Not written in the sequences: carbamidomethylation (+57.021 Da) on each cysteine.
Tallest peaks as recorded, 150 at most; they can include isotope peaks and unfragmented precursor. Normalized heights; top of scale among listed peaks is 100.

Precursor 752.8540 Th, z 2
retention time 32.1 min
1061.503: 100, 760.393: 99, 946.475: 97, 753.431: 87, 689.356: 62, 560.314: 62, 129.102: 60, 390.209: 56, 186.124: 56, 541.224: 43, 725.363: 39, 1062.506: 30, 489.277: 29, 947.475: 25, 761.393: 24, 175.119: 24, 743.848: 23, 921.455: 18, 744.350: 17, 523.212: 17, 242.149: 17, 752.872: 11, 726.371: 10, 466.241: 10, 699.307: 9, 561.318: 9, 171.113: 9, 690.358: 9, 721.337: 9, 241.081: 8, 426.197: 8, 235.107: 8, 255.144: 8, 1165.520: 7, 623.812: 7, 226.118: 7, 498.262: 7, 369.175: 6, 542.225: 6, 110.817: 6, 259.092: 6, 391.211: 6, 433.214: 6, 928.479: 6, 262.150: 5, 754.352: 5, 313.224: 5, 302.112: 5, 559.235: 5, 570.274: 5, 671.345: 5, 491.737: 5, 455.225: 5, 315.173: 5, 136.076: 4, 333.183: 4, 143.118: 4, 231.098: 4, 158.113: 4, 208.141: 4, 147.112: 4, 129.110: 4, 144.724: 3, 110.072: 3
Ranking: {"EEGKDWAEAVGASR": 0.99}
Modifications: none
Chemical formula: C63H97N19O24
Precursor error: -1.3 ppm
Intensity explained: 68%
Taxon: Homo sapiens
Neutral mass: 1503.693 Da
Order not fixed by the main ion series: G3-K4
Annotation: y10 (1061.503) | y8 (760.393) | y9 (946.475) | y7 (689.356) | y6 (560.314) | y4 (390.209) | GK internal (186.124) | b5-H2O (541.224) | y10 iso1 (1062.506) | y5 (489.277) | y9 iso1 (947.475) | y8 iso1 (761.393) | y1 (175.119) | precursor-H2O 2+ (743.848) | precursor-H2O 2+ iso1 (744.350) | y6 iso1 (561.318) | AV internal (171.113) | y7 iso1 (690.358) | b2-H2O (241.081) | b4-H2O (426.197) | y12 2+ (623.812) | b5-H2O iso1 (542.225) | b2 (259.092) | y4 iso1 (391.211) | y2 (262.150) | DW internal (302.112) | b5 (559.235) | y7-H2O (671.345) | y3-H2O (315.173) | y3 (333.183) | AV-CO internal (143.118) | a2 (231.098)

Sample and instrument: This sample is of Homo sapiens origin. The protease used was trypsin. The experiment used HCD for fragmentation.